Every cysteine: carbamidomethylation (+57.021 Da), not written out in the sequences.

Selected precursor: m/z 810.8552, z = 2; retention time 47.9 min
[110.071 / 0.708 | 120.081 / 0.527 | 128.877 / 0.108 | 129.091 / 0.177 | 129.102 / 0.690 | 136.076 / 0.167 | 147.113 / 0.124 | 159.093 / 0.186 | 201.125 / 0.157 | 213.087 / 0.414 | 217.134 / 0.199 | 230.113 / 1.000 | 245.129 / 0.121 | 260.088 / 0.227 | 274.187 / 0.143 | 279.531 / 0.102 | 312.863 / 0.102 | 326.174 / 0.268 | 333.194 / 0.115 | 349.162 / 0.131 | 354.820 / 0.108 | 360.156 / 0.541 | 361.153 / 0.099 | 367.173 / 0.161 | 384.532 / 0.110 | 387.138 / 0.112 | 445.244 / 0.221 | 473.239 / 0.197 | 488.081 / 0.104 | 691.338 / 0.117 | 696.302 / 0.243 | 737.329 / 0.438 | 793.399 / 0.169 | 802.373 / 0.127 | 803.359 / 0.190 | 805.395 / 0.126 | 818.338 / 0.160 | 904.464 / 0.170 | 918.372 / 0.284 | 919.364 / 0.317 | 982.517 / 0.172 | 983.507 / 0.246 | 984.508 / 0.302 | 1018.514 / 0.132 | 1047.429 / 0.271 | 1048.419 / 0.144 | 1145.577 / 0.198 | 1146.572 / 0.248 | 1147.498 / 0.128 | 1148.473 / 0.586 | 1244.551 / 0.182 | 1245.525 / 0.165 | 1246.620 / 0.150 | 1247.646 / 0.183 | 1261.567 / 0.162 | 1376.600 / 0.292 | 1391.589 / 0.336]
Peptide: FPDITEDCYLHPN [near certain]
Modifications: only the fixed ones | Elemental formula: C72H101N17O24S | Calculated monoisotopic mass: 1619.6926 Da | Matched intensity: 55% | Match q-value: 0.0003 | Source protein: TATA box-binding protein-associated factor RNA polymerase I subunit B (TAF1B, Q53T94) | Observed mass: 1619.696 Da | Stretches of unproven order: C8-L10, P12-N13
Assigned peaks:
230.113 y2
367.173 y3
803.359 y6
918.372 y7
1047.429 y8
1148.473 y9
1261.567 y10
1376.600 y11
737.329 y12 2+
245.129 b2
360.156 b3
473.239 b4
1391.589 b11
696.302 b11 2+
213.087 y2-NH3
349.162 y3-H2O
217.134 a2
445.244 a4
326.174 int PDI
110.071 imm H
120.081 imm F
136.076 imm Y

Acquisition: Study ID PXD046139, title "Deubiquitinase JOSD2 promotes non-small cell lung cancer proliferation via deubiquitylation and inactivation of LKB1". Species of origin: Homo sapiens. Conditions of this sample: material: cell lysate affinity pull-down. The proteins were cleaved with trypsin. Recorded with HCD fragmentation (instrument: Q Exactive Plus).